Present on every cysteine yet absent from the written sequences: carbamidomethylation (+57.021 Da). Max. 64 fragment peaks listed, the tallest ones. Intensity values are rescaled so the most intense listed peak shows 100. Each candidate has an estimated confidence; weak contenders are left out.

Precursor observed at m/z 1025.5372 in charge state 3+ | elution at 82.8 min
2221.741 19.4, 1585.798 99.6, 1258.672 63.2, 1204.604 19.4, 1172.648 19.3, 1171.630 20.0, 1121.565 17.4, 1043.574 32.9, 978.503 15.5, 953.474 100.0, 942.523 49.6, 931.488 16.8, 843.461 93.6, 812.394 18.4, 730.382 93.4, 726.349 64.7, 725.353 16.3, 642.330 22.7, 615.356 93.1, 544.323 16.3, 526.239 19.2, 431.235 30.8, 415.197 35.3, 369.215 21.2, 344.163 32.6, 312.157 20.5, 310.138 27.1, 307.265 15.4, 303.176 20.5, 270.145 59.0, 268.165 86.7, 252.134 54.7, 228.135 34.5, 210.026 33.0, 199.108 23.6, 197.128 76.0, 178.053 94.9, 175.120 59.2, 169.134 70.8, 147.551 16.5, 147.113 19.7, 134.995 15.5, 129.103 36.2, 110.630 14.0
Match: VQPVM(ox)APDVPATPVAPTESQTVLDALQQR
Probability correct: 99%
Modified residues: oxidation on M5
Formula: C133H220N36O45S
Theoretical neutral mass: 3073.5754 Da
Bonds covered: 16 of 28
Protein match: Coiled-coil and C2 domain-containing protein 1B (CC2D1B, Q5T0F9)
Observed mass: 3073.590 Da
Identified fragments:
ion	m/z
b_9	953.474
y_14	1585.798
y_7	843.461
y_6	730.382
y_5	615.356
internal VPA	268.165
internal PV	197.128
internal PV-CO	169.134
y_11	1258.672
y_1	175.120
internal PAT	270.145
internal PAT-H2O	252.134
y_8	942.523
internal PVM(ox)A	415.197
b_2	228.135
y_9	1043.574
internal PVM(ox)	344.163
y_3	431.235
internal TP	199.108
b_6	642.330
internal VPAT	369.215
y_2	303.176
y_10	1171.630
b_12-H2O	1204.604
b_11	1121.565
y_4	544.323

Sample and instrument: Source organism: Homo sapiens. Experimental condition: material: colon tissue; method: LC-MS/MS, Q Exactive HF. Digestion was done with trypsin. Method used for fragmentation: HCD.